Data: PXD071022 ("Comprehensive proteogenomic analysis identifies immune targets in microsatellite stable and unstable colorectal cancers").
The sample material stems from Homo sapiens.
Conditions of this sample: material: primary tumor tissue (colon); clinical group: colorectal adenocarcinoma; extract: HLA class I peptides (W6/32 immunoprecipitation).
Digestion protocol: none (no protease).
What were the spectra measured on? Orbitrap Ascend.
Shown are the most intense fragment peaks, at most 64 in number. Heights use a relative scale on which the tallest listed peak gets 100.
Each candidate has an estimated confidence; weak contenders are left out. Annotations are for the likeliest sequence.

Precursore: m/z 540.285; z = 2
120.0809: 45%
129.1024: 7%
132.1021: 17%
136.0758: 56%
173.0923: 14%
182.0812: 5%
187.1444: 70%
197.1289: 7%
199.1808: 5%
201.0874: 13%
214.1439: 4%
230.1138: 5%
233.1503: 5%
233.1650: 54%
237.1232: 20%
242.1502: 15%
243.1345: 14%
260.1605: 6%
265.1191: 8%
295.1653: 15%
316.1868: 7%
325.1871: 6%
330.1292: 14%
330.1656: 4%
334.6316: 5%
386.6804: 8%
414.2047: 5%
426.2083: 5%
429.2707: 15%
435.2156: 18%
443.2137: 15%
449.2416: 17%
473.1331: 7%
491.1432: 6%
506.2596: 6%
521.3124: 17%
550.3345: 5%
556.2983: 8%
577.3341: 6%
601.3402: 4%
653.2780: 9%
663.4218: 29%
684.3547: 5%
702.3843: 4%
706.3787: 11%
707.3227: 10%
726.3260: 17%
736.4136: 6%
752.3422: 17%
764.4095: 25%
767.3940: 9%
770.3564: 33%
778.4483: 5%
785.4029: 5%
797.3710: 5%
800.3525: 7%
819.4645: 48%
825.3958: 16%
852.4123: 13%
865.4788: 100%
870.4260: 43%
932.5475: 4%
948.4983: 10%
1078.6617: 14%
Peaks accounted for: 132.1021 (y1), 136.0758 (imm(Y)), 173.0923 (a2), 201.0874 (b2), 295.1653 (y2), 330.1292 (b3), 443.2137 (b4), 506.2596 (y4-H2O), 556.2983 (b5), 684.3547 (b6), 767.3940 (b7-H2O), 785.4029 (b7)
Likeliest peptide: AEEILQTYL
Conf.: very strong
Theoretical neutral mass: 1078.5546 Da; Intensity explained: 18%; Measured neutral mass: 1078.555 Da; Order taken from the database: A1-E2